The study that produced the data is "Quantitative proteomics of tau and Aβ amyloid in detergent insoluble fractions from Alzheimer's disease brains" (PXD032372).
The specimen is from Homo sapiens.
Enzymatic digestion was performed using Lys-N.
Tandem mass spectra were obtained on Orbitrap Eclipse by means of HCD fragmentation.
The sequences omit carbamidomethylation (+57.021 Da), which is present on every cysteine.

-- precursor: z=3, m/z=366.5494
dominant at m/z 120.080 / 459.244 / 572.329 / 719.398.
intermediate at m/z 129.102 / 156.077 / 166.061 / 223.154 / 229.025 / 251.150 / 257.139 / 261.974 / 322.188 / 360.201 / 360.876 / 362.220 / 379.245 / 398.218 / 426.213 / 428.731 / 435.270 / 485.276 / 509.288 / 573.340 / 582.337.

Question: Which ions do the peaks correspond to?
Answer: 156.077 = y1 | 459.244 = y3 | 572.329 = y4 | 719.398 = y5 | 360.201 = y5++ | 428.731 = y6++ | 485.276 = y7++ | 379.245 = b3 | 362.220 = b3-NH3 | 509.288 = b4-NH3 | 360.876 = parent-NH3+++ | 223.154 = int(LH-CO) | 251.150 = int(LH) | 398.218 = int(LHF) | 120.080 = Imm-F

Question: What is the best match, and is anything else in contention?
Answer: KLHFIFRH
Confidence: 0.99

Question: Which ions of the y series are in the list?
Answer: y1, y3, y4, y5, y6 and y7.

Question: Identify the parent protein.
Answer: Calnexin (CANX, P27824), residues 199 to 206; the same sequence is also encoded elsewhere (other genes: 1).

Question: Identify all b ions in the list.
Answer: b3.

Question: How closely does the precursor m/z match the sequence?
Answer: The mass error is -2.8 ppm, as the calculated m/z is 366.5504.